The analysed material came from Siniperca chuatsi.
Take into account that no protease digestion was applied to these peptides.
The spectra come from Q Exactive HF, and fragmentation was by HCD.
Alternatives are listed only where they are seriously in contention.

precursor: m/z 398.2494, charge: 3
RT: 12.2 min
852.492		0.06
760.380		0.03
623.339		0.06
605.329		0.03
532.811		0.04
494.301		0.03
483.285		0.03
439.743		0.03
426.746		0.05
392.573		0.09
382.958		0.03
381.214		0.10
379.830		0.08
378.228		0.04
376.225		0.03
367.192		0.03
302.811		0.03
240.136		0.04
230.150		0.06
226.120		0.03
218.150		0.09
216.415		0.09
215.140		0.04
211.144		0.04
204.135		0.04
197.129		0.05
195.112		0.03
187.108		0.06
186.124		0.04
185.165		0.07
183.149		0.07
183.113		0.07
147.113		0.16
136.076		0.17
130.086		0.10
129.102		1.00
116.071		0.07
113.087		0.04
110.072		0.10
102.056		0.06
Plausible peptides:
1. KVLTKEIYAK, 99%
Calculated mass: 1191.7227 Da
Explained intensity: 64%
Bonds covered: 9 of 9
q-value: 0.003
Protein match: creatine kinase (C7ASM1)
Location: 32-41
Neutral mass: 1191.726 Da
Residues the ladder does not order: none
Assignments: {"Imm-E": 102.056, "y1-H2O": 129.102, "y1-NH3": 130.086, "Imm-Y": 136.076, "y1": 147.113, "b2-NH3": 211.144, "y2": 218.150, "y6^2": 376.225, "y3": 381.214, "parent-NH3^3": 392.573, "y7^2": 426.746, "y8^2": 483.285, "y4": 494.301, "y9^2": 532.811, "y5-H2O": 605.329, "y5": 623.339, "y7": 852.492}